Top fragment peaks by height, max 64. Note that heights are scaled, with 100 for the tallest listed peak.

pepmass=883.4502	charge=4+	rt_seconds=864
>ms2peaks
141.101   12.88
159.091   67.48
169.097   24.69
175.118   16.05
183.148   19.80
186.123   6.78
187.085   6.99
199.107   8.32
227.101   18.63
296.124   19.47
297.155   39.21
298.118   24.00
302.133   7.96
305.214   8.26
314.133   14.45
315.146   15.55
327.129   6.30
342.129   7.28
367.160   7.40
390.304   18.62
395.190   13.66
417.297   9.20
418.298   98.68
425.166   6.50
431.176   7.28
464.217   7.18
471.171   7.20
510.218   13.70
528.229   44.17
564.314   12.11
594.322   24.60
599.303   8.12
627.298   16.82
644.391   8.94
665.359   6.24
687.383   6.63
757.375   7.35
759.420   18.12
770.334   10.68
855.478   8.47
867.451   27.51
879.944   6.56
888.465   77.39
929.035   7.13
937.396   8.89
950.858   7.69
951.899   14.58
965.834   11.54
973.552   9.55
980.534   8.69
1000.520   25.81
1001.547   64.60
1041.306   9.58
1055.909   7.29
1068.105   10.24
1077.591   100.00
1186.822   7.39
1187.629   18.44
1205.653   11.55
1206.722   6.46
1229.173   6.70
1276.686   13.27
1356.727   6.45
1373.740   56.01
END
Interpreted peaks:
175.118 → y(1) +R
564.314 → y(4) +FLE
665.359 → y(5) +T
867.451 → y(7) +TT
980.534 → y(8) +I
1077.591 → y(9) +P
1205.653 → y(10) +Q
1276.686 → y(11) +A
1373.740 → y(12) +P
687.383 → y(12)^2
1000.520 → y(18)^2
418.298 → b(1) +(+304.21)-I
644.391 → b(3) +PE
759.420 → b(4) +D
888.465 → b(5) +E
1001.547 → b(6) +I
1187.629 → b(7) +W
594.322 → y(10)-18^2
1356.727 → y(12)-17
390.304 → a(1)
973.552 → a(6)
141.101 → internal-PA-28
169.097 → internal-PA
199.107 → internal-PE-28
227.101 → internal-PE
296.124 → internal-SEP-18
297.155 → internal-PAQ
302.133 → internal-SVD
314.133 → internal-SEP
315.146 → internal-WQ
342.129 → internal-PED
431.176 → internal-ESVD
471.171 → internal-PEDE
528.229 → internal-PESVD
627.298 → internal-PESVDV
770.334 → internal-PEDEIW
159.091 → W immonium
305.214 → whole tag
Top hit: (+304.21)-IPEDEIWQSEPESVDVPAQPITTTFLER
Estimated confidence: almost certain
Formula: C152[13C]7H245N35[15N]2O53 | Calculated monoisotopic mass: 3529.7789 Da | Precursor mass error: -2.0 ppm | Protein's organism: Homo sapiens | Neutral mass: 3529.772 Da

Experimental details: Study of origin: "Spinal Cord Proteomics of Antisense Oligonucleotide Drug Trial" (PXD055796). The origin of the sample is Homo sapiens. Recorded for this sample: run type: fraction series; material: spinal cord tissue; extract: high-pH reversed-phase peptide fraction; fraction: 56. enzyme=trypsin. Measured on Orbitrap Astral (HCD).